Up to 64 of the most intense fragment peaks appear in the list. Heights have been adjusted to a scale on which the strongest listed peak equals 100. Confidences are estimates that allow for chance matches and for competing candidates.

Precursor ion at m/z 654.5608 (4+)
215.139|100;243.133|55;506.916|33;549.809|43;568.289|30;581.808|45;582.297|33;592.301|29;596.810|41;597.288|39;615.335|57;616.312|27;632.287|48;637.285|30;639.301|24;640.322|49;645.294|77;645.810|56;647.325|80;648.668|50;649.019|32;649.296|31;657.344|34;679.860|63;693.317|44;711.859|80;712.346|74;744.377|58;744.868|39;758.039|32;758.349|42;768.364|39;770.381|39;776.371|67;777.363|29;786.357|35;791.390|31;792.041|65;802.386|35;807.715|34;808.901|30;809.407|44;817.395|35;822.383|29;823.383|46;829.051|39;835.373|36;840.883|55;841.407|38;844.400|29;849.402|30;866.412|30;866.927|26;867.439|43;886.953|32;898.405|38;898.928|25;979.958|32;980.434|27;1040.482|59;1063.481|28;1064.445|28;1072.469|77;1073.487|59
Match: IETKGQYDEEEMTM[Oxidation]QQAKRRQ
Est. probability: 85%
Molecular formula: C106H175N33O40S2
Bond coverage: 9 of 20
Order not fixed by the main ion series: I1-E2, T3-K4, G5-Q6, T13-Q21
Fragment ions: 215.139 a(2), 647.325 y(10)++, 711.859 y(11)++, 1072.469 y(17)++, 776.371 y(12)++, 1040.482 y(17)-CH4SO++, 840.883 y(13)++, 243.133 b(2), 640.322 b(6)-NH3, 581.808 y(9)++, 549.809 y(9)-CH4SO++, 898.405 y(14)++, 657.344 b(6), 1063.481 y(17)-H2O++

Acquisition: Taxonomy: Homo sapiens. Recorded for this sample: material: blood serum; clinical group: healthy; extract: endogenous peptides (below 10 kDa ultrafiltrate, C18 desalted). No protease was used to prepare these peptides. Instrument = Q Exactive HF.